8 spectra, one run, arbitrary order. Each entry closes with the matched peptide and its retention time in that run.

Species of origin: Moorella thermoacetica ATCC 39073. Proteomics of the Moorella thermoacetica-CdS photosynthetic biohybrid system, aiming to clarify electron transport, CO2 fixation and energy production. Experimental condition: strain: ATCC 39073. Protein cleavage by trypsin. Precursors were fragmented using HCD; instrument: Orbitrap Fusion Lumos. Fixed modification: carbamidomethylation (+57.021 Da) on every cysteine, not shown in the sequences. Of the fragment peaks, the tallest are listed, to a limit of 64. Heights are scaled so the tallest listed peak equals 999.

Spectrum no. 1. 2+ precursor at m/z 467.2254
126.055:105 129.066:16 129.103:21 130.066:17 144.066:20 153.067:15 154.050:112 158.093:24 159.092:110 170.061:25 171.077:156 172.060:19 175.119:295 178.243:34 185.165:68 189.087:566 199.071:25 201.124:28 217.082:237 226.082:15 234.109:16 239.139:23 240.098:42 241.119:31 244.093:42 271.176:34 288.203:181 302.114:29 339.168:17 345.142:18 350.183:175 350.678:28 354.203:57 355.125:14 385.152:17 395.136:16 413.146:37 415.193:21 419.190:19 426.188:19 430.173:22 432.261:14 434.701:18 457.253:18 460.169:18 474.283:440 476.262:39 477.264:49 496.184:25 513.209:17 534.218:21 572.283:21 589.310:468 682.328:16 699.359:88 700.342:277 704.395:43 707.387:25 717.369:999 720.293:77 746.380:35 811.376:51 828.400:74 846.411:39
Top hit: SEQDWLR - near certain, 99%
Fragment assignments:
y1: 175.12
y2: 288.20
y3: 474.28
y4: 589.31
y5: 717.37
y6: 846.41
b2: 217.08
b3: 345.14
b4: 460.17
y1-17: 158.09
y2-17: 271.18
y3-17: 457.25
y4-17: 572.28
y5-18: 699.36
y5-17: 700.34
y5-18^2+: 350.18
y5-17^2+: 350.68
y6-18: 828.40
y6-17^2+: 415.19
b2-18: 199.07
a2: 189.09
int(QD): 244.09
int(DW): 302.11
int(QDW): 430.17
imm(W): 159.09
tR = 43.2 min

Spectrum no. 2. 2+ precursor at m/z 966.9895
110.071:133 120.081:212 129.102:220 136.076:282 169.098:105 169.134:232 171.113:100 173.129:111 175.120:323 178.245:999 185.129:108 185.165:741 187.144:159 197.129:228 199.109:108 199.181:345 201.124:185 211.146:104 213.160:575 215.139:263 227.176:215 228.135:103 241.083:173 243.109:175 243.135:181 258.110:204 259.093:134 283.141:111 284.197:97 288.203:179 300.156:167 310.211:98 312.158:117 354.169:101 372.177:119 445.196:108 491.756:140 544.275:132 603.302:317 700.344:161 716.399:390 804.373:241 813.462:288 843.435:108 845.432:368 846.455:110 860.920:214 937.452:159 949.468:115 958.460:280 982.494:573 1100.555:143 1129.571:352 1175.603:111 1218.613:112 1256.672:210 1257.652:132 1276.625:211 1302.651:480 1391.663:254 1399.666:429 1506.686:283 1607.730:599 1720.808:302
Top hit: VIITDDFFHEIGREEL - near certain, 99%
Fragment assignments:
y5: 603.30
y6: 716.40
y7: 845.43
y8: 982.49
y8^2+: 491.76
y9: 1129.57
y10: 1276.63
y11: 1391.66
y12: 1506.69
y13: 1607.73
y13^2+: 804.37
y14: 1720.81
y14^2+: 860.92
b2: 213.16
y2-18: 243.14
y3-18: 372.18
a2: 185.17
parent-17^2+: 958.46
int(IG): 171.11
int(IT-28): 187.14
int(IT-18): 197.13
int(II-28): 199.18
int(IT): 215.14
int(II): 227.18
int(EE-18): 241.08
int(EE): 259.09
int(EIG): 300.16
int(ITDD): 445.20
imm(H): 110.07
imm(F): 120.08
tR = 101.2 min

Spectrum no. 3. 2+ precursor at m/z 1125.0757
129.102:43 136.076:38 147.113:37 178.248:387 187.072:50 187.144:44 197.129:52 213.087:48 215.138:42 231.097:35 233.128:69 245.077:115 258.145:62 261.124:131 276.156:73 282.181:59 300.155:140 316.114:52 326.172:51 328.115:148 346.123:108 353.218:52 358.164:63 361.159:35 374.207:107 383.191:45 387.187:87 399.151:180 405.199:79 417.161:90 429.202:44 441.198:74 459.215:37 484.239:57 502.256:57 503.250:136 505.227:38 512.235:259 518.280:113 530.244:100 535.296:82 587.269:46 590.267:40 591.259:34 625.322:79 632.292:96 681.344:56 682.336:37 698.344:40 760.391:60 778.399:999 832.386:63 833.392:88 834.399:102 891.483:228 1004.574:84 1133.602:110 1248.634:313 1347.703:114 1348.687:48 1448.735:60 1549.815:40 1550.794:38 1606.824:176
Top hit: IADETIGTTVDEILPYLEEK - near certain, 99%
Fragment assignments:
y1: 147.11
y2: 276.16
y3: 405.20
y4: 518.28
y5: 681.34
y6: 778.40
y7: 891.48
y8: 1004.57
y9: 1133.60
y10: 1248.63
y11: 1347.70
y12: 1448.74
y13: 1549.82
y14: 1606.82
b3: 300.16
b4: 429.20
b5: 530.24
y1-18: 129.10
y2-18: 258.15
y3-18: 387.19
y6-18: 760.39
b5-18: 512.24
b6-18: 625.32
b7-18: 682.34
b15-18: 1550.79
int(AD): 187.07
int(TI-28): 187.14
int(TI-18): 197.13
int(ET-18): 213.09
int(TI): 215.14
int(ET): 231.10
int(PY-28): 233.13
int(DE): 245.08
int(PY): 261.12
int(ADE): 316.11
int(DET-18): 328.12
int(DET): 346.12
int(LPY): 374.21
int(ADET): 417.16
int(PYLE): 503.25
int(PYLEE): 632.29
imm(Y): 136.08
tR = 98.9 min

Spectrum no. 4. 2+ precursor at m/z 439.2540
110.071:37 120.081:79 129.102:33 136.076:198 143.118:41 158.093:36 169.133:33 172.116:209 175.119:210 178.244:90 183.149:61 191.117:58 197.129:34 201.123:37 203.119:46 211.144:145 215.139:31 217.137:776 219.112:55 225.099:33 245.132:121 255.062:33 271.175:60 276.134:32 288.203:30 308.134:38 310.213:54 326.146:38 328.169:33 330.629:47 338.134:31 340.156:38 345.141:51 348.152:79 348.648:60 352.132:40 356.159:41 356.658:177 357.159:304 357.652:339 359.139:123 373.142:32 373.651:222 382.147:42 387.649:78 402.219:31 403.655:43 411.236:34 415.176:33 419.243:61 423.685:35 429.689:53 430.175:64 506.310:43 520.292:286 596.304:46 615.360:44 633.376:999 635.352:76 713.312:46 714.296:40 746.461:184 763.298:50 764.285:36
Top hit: MILTMIR - near certain, 99%
Fragment assignments:
y1: 175.12
y2: 288.20
y3: 419.24
y4: 520.29
y5: 633.38
y6: 746.46
b2: 245.13
y1-17: 158.09
y2-17: 271.18
y3-17: 402.22
y5-18: 615.36
a2: 217.14
int(LT-18): 197.13
int(LT): 215.14
tR = 62.5 min

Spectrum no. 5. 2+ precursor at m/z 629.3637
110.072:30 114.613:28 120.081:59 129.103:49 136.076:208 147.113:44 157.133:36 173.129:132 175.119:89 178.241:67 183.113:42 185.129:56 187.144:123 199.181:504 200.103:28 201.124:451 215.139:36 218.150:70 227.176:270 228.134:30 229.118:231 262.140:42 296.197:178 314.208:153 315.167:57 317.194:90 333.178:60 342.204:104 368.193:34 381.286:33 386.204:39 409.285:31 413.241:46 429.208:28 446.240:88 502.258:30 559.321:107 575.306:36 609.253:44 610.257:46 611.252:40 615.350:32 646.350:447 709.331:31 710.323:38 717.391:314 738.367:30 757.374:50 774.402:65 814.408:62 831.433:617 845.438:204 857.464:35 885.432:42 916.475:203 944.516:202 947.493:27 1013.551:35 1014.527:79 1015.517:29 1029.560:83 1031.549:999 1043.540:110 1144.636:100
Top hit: ILSLNASIEAAR - near certain, 99%
Fragment assignments:
y1: 175.12
y3: 317.19
y4: 446.24
y5: 559.32
y6: 646.35
y7: 717.39
y8: 831.43
y9: 944.52
y10: 1031.55
y11: 1144.64
b2: 227.18
b3: 314.21
y4-17: 429.21
y6-17^2+: 315.17
y8-17: 814.41
y10-17: 1014.53
b3-18: 296.20
b4-18: 409.29
a2: 199.18
int(LS-28): 173.13
int(LS-18): 183.11
int(LS): 201.12
int(LN): 228.13
int(SLNA): 386.20
Apparently also in the isolation window: DILAAQAEIDAK/2 at m/z 629.34, with y1 147.11, y2 218.15, b2 229.12, y3 333.18, b3 342.20, b4 413.24, y5 575.31, y7 774.40, y8 845.44, y9 916.48, y10 1029.56
tR = 63.7 min

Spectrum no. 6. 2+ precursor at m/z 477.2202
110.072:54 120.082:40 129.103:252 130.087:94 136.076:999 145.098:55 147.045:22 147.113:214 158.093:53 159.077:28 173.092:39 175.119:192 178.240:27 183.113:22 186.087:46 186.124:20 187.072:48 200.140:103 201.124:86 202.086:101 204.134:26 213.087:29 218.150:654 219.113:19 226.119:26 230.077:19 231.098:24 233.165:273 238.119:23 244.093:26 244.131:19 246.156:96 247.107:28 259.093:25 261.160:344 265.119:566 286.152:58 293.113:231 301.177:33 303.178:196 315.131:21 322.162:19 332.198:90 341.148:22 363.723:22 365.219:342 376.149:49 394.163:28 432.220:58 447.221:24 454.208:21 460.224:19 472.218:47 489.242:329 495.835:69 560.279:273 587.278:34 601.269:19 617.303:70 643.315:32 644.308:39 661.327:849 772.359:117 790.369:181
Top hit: YETAGEGAR - near certain, 99%
Fragment assignments:
y1: 175.12
y2: 246.16
y3: 303.18
y4: 432.22
y5: 489.24
y6: 560.28
y7: 661.33
y8: 790.37
b2: 293.11
b3: 394.16
y1-17: 158.09
y3-17: 286.15
y5-17: 472.22
y7-18: 643.32
y7-18^2+: 322.16
y8-18: 772.36
b3-18: 376.15
a2: 265.12
int(TA-28): 145.10
int(GE-28): 159.08
int(TA): 173.09
int(GE): 187.07
int(ET-18): 213.09
int(ET): 231.10
int(GEG): 244.09
int(AGEG): 315.13
imm(Y): 136.08
tR = 11.6 min

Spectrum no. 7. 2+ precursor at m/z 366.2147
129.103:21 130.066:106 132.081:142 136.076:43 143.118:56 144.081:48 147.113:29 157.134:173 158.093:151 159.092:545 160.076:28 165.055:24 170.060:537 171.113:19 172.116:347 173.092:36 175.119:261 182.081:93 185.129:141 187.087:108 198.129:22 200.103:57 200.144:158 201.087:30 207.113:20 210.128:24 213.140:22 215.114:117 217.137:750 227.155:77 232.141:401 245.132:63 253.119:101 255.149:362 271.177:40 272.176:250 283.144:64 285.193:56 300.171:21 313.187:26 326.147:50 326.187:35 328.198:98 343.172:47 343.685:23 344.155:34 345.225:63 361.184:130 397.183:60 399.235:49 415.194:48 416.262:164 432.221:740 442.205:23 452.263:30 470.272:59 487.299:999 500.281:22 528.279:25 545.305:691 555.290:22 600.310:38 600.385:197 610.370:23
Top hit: MIAAGLR - near certain, 99%
Fragment assignments:
y1: 175.12
y3: 345.23
y4: 416.26
y5: 487.30
y6: 600.39
b2: 245.13
y1-17: 158.09
y2-17: 271.18
y3-17: 328.20
y4-17: 399.24
y5-17: 470.27
a2: 217.14
int(AAG): 200.10
int(IAAG): 313.19
tR = 25.1 min

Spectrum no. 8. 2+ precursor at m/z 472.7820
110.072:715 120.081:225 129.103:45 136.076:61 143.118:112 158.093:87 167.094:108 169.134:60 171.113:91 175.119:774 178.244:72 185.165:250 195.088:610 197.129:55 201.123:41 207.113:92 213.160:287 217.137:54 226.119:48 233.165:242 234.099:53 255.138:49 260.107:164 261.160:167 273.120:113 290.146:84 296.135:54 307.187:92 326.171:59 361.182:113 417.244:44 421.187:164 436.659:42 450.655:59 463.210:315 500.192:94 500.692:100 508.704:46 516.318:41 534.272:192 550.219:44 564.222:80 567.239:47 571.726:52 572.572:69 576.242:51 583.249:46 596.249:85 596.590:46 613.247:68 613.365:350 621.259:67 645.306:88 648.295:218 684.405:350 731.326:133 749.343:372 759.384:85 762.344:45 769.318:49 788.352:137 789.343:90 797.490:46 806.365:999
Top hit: FLAPVLER - near certain, 99%
Fragment assignments:
y1: 175.12
y3: 417.24
y4: 516.32
y5: 613.37
y5^2+: 307.19
y6: 684.41
y7: 797.49
b2: 261.16
y1-17: 158.09
a2: 233.17
imm(F): 120.08
tR = 56.9 min